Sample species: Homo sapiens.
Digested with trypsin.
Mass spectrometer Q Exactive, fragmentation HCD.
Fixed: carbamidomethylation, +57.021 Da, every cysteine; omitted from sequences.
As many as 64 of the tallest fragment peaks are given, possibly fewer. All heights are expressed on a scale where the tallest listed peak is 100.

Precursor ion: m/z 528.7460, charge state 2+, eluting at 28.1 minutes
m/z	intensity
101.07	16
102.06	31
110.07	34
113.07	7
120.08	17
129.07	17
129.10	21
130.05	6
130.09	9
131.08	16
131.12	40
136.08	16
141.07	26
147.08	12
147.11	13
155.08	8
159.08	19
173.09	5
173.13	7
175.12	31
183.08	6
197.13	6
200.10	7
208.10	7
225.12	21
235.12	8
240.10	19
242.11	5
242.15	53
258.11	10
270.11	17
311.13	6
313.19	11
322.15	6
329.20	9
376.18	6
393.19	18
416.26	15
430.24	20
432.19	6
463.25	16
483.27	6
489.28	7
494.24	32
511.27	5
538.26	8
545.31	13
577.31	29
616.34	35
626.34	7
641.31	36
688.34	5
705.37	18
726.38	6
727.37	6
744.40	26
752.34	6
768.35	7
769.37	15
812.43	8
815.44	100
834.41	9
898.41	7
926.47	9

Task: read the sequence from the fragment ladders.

Precursor at m/z 528.7460 and 2+, hence neutral mass 1055.477 Da.

y ladder, starting at 19.018 for water plus a proton, read from the C-terminus:
y1 175.12: +156.10 = R
y2 322.15: +147.03 = M(+15.99)
y3 393.19: +71.04 = A
y4 494.24: +101.05 = T
y5 641.31: +147.07 = F
y6 769.37: +128.06 = Q
y7 898.41: +129.04 = E
Remainder from the last y ion to MH+: 158.07 = a gap that may be A + S, or G + T (this step gives no order)

So far the sequence reads [158.07 Da]EQFTAM[Oxidation]R, with masses in place of the unread parts.

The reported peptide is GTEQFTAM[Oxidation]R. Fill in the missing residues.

158.07: GT, 158.069 by calculation
Its calculated mass is 1055.471 Da, and the precursor gives 1055.477.

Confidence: 99%
Marked peaks: Imm-Q 101.07 | Imm-E 102.06 | Imm-F 120.08 | a2 131.08 | b2-H2O 141.07 | b2 159.08 | y1 175.12 | b3-H2O 270.11 | y2 322.15 | y3-CH4SO 329.20 | y6-H2O 2+ 376.18 | y3 393.19 | y4-CH4SO 430.24 | y4 494.24 | y5-CH4SO 577.31 | y5 641.31 | y6-CH4SO 705.37 | y6-NH3 752.34 | y6 769.37 | y7-CH4SO 834.41 | y7 898.41